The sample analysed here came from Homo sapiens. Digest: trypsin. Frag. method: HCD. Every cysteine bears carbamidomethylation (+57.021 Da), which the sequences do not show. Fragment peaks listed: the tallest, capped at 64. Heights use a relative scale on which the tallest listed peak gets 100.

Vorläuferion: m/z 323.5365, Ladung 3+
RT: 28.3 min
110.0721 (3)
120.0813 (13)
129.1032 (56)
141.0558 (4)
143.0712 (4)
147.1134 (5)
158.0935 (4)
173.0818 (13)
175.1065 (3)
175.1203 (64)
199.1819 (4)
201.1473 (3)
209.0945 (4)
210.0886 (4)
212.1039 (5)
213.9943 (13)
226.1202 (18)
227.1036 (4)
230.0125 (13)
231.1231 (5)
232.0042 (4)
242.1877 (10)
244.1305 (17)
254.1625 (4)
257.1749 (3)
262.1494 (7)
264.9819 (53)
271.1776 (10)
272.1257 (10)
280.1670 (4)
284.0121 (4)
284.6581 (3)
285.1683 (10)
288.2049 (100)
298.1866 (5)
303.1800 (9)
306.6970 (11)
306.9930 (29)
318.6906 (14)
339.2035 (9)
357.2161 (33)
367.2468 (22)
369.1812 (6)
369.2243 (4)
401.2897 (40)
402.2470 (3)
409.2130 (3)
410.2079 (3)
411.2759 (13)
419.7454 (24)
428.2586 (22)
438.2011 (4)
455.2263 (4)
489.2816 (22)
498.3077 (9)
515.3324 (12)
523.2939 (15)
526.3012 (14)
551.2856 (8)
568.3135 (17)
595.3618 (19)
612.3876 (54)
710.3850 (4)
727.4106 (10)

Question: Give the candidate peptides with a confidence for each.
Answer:
* LKDPNIIR: 99%

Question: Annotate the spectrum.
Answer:
  175.1203 y(1)
  288.2049 y(2)
  401.2897 y(3)
  201.1473 y(3)(2+)
  515.3324 y(4)
  612.3876 y(5)
  306.6970 y(5)(2+)
  727.4106 y(6)
  428.2586 y(7)(2+)
  242.1877 b(2)
  357.2161 b(3)
  568.3135 b(5)
  284.6581 b(5)(2+)
  158.0935 y(1)-17
  271.1776 y(2)-17
  498.3077 y(4)-17
  595.3618 y(5)-17
  298.1866 y(5)-17(2+)
  710.3850 y(6)-17
  419.7454 y(7)-17(2+)
  339.2035 b(3)-18
  551.2856 b(5)-17
  212.1039 int. PN
  244.1305 int. KD
  455.2263 int. KDPN

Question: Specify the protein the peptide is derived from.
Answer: Epithelial discoidin domain-containing receptor 1 (DDR1, Q08345), residues 679 to 686.

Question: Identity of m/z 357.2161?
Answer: Peak at m/z 357.2161, assigned b(3): the first 3 residues (LKD), charge 1+.

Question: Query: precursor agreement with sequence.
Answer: From the calculated m/z, 323.5344, an error of +6.4 ppm follows.